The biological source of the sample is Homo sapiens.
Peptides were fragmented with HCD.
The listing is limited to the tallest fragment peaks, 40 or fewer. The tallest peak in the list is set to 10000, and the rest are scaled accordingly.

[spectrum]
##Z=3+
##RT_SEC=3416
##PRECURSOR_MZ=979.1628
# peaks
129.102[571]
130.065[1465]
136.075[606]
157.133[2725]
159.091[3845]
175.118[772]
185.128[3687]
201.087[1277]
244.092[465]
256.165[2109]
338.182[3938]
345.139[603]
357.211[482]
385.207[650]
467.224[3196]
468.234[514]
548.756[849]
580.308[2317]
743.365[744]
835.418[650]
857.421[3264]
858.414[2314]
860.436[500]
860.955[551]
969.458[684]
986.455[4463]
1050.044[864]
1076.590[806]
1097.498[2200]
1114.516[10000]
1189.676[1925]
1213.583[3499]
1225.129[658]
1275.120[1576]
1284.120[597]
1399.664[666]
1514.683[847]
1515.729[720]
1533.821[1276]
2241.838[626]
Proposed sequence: DSVFAHPRKLLTQ[Deamidated]DLVQENYLEYR, probability 65%; DSVFAHPRKLLTQDLVQENYLEYR with an M+1 precursor, probability 25%
The 1 Da shift has two readings: isotope or deamidation.
Species: Homo sapiens; Neutral mass: 2934.467 Da
Fragment matches (first sequence): 136.075 imm(Y); 175.118 y1; 244.092 internal-EN; 338.182 y2; 467.224 y3; 548.756 y8-18(2+); 580.308 y4; 743.365 y5; 857.421 y6; 986.455 y7; 1097.498 y8-17; 1114.516 y8; 1213.583 y9